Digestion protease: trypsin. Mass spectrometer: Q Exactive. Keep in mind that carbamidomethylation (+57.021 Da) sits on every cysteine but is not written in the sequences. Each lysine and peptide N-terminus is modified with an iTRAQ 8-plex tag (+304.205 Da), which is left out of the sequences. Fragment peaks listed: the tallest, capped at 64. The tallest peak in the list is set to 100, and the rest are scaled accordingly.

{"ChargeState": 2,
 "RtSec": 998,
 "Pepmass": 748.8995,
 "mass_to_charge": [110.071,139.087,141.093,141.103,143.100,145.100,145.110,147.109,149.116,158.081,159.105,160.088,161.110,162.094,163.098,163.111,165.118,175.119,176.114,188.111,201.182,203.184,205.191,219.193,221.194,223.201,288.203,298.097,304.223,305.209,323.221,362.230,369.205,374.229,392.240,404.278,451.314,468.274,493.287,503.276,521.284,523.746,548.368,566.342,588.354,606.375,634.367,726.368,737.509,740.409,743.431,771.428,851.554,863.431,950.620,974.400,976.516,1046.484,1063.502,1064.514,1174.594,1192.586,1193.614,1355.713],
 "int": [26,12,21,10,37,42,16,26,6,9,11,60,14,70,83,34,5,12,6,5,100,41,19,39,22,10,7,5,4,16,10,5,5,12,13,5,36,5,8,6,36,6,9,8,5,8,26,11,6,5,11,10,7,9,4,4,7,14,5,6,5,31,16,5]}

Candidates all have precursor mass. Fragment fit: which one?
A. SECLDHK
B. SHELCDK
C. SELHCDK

Chosen: C (SELHCDK). Compare the matched b and y ions: 6 for A, 7 for B and 11 for C.

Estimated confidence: 0.99
Peak labels:
- 110.071: Imm-H
- 305.209: intact tag
- 392.240: b1
- 451.314: y1
- 493.287: a2
- 503.276: b2-H2O
- 521.284: b2
- 523.746: b6^2+
- 566.342: y2
- 606.375: a3
- 634.367: b3
- 726.368: y3
- 743.431: a4
- 771.428: b4
- 863.431: y4
- 976.516: y5
- 1046.484: b6